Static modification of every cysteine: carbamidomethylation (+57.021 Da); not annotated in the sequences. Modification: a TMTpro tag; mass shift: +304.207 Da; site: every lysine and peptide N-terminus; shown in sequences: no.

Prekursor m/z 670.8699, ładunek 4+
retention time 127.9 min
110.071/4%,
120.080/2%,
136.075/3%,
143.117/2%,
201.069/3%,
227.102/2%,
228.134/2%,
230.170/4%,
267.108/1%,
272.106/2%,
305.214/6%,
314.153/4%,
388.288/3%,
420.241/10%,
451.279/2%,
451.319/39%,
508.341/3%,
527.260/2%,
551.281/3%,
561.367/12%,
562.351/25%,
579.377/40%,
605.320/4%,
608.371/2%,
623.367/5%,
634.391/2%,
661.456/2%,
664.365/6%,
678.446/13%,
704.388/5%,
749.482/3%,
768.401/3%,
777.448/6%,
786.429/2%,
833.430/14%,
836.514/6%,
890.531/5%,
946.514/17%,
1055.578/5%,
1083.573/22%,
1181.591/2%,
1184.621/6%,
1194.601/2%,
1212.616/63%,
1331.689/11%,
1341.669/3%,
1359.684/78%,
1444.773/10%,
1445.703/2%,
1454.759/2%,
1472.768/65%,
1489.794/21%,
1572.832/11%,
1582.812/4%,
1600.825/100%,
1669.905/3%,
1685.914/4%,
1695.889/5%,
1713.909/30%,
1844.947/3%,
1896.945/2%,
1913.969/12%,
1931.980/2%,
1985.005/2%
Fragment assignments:
451.319 y1 +K
579.377 y2 +Q
678.446 y3 +V
749.482 y4 +A
836.514 y5 +S
420.241 b1 +N(deam)
605.320 b3 +GQ
704.388 b4 +V
833.430 b5 +E
946.514 b6 +L
1083.573 b7 +H
1212.616 b8 +E
1359.684 b9 +F
1472.768 b10 +L
1600.825 b11 +Q
1713.909 b12 +L
1844.947 b13 +M
1931.980 b14 +S
561.367 y2-H2O
562.351 y2-NH3
1194.601 b8-H2O
1341.669 b9-H2O
1454.759 b10-H2O
1582.812 b11-H2O
1695.889 b12-H2O
1913.969 b14-H2O
1985.005 b15-H2O
1055.578 a7
1184.621 a8
1331.689 a9
1444.773 a10
1572.832 a11
1685.914 a12
228.134 int QV
267.108 int HE
527.260 int LHEF
110.071 H immonium
120.080 F immonium
305.214 cleaved tag
Possible identities:
1. N(deam)GQVELHEFLQLMSAVQK (99%)
Mods: deamidation on N1
Chemical formula: C107[13C]14H196N26[15N]4O35S
Calculated monoisotopic mass: 2679.4551 Da
Precursor error: -1.7 ppm
Share of listed intensity explained: 87%
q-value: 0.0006
Measured neutral mass: 2679.450 Da

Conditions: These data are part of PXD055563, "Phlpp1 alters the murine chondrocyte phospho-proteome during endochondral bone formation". The material is from Mus musculus. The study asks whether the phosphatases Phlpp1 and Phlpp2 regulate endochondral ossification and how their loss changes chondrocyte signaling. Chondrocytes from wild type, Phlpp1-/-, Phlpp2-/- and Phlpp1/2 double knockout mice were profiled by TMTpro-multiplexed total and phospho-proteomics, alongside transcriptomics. Recorded for this sample: material: chondrocytes; extract: total protein (unenriched); fraction: 11. Proteins were cut into peptides with trypsin. Source instrument: Orbitrap Fusion Lumos.